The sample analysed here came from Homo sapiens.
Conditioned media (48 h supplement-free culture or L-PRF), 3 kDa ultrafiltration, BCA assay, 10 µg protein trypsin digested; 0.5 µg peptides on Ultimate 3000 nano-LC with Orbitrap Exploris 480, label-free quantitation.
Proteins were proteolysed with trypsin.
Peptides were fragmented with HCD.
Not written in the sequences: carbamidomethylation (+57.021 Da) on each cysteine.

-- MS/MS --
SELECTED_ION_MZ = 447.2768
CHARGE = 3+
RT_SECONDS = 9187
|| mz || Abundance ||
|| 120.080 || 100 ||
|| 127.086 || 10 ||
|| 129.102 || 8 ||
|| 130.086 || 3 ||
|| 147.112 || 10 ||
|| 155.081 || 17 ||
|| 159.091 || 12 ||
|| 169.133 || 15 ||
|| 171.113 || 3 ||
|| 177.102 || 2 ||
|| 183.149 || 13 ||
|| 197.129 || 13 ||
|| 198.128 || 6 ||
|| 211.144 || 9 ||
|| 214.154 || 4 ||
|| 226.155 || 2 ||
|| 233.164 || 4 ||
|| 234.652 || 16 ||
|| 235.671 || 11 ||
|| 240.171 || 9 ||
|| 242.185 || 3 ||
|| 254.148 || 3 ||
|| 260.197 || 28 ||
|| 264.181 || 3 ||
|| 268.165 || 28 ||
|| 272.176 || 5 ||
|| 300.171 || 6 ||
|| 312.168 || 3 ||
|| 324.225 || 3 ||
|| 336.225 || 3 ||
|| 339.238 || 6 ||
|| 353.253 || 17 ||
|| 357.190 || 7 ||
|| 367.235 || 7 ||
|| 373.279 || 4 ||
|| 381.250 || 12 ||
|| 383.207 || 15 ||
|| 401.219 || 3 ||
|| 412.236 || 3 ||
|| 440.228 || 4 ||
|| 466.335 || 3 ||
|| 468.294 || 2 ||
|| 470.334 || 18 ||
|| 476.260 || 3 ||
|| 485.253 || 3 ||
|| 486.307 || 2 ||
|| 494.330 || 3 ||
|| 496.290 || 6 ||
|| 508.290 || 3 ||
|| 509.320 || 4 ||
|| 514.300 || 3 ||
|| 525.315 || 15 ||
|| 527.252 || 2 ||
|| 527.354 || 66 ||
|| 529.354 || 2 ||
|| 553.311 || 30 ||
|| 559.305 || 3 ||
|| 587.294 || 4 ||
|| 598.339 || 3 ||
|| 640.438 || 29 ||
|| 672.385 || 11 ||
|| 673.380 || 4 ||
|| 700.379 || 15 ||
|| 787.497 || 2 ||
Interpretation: PVWLGFLGPIIK 99%
Modified residues: none; Chemical formula: C69H106N14O13; Error: +1.6 ppm; Intensity explained: 80%; Backbone bonds with an ion: 10 of 11; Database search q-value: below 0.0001; Organism: Homo sapiens
Peak labels: {"immonium F": 120.080, "y5": 527.354, "b5": 553.311, "y6": 640.438, "y2": 260.197, "internal LGP": 268.165, "y4": 470.334, "internal GP": 155.081, "a2": 169.133, "b3": 383.207, "b6": 700.379, "a5": 525.315, "internal PI-CO": 183.149, "b2": 197.129, "immonium W": 159.091, "internal LGPI": 381.250, "a6": 672.385, "y4²⁺": 235.671, "y1": 147.112, "internal GP-CO": 127.086, "internal PI": 211.144, "y1-H2O": 129.102, "internal WLG": 357.190, "b4": 496.290, "internal WL": 300.171, "internal WL-CO": 272.176, "y3": 373.279, "y5²⁺": 264.181, "y1-NH3": 130.086, "y2-H2O": 242.185, "internal LG": 171.113, "internal PII": 324.225, "y7": 787.497, "a4": 468.294}